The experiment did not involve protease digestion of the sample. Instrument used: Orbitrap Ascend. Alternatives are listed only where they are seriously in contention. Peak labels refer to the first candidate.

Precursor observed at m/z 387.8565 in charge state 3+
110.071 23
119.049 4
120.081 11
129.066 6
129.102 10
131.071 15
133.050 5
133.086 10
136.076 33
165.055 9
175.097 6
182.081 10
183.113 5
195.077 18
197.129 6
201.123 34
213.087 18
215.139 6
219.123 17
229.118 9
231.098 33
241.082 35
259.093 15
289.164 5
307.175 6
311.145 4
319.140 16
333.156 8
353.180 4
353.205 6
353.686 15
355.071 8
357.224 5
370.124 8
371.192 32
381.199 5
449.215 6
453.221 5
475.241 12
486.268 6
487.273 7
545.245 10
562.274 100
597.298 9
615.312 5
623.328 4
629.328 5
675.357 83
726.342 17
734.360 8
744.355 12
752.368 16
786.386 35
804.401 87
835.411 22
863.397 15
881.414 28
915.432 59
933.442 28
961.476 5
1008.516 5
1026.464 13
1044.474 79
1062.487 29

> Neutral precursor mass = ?
1160.548 Da, calculated as (m/z − 1.00728) × 3.

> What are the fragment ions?
182.081 [y1], 319.140 [y2], 475.241 [y3], 562.274 [y4], 675.357 [y5], 804.401 [y6], 933.442 [y7], 1062.487 [y8], 229.118 [b2], 545.245 [y4-17], 786.386 [y6-18], 915.432 [y7-18], 1044.474 [y8-18], 201.123 [a2], 231.098 [int(EE-28)], 241.082 [int(EE-18)], 259.093 [int(EE)], 357.224 [int(ISR)], 381.199 [int(SRH)], 486.268 [int(EISR)], 110.071 [immonium H], 136.076 [immonium Y]

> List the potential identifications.
VEEEISRHY - 0.99

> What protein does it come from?
Zinc finger transcription factor Trps1 (TRPS1, Q9UHF7), residues 677 to 685.

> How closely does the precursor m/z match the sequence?
By calculation the m/z is 387.8560, which means an error of +1.3 ppm.

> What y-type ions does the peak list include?
y1, y2, y3, y4, y5, y6, y7 and y8.